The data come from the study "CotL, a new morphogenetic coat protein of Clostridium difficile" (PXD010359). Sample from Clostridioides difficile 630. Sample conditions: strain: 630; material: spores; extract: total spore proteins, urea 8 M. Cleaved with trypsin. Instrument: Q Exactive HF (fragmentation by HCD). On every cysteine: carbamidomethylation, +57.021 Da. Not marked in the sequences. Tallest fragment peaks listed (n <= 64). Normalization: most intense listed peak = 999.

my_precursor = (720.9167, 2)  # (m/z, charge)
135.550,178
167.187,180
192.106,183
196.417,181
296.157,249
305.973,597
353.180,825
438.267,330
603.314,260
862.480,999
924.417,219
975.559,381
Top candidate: (pyro)-QALGILSILMDRK
How sure: very likely
Molecular formula: C64H113N17O18S; Calculated mass: 1439.8170 Da; Mass error: +1.3 ppm; Backbone bonds with an ion: 4 of 12; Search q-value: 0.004; From protein: Glycine--tRNA ligase beta subunit (glyS, Q182B8); Taxon: Clostridioides difficile
Marked peaks: 862.480 y7 | 353.180 b4 | 975.559 y8 | 296.157 b3